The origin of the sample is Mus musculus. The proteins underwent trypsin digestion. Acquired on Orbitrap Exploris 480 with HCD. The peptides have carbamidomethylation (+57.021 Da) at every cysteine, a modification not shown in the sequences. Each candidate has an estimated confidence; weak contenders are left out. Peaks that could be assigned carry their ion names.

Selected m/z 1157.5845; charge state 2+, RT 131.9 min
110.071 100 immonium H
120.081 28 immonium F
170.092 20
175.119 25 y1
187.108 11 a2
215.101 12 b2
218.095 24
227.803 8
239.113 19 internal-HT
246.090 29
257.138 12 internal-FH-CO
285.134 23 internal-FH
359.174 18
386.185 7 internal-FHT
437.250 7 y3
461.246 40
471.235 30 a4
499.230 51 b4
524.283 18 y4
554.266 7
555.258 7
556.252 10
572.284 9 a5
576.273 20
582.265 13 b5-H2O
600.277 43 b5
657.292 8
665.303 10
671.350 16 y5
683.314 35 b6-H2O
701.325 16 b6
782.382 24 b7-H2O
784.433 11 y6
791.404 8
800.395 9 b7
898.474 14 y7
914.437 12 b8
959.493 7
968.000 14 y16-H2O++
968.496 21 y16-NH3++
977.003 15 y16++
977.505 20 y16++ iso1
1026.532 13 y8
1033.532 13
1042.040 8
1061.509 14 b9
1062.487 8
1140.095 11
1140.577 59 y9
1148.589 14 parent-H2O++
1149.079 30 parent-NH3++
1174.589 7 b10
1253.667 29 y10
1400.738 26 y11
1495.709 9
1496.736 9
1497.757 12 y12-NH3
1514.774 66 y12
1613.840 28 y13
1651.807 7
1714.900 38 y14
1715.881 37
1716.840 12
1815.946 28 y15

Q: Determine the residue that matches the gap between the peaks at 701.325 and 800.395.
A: Peak-to-peak difference 99.070; matches valine (V), residue mass 99.068.

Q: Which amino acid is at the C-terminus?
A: Residue: arginine (R).

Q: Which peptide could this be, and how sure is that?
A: DVFHTTVNFINQNLFSYVR, 0.99

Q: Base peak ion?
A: Peak at m/z 110.071, assigned immonium H: the immonium ion of histidine.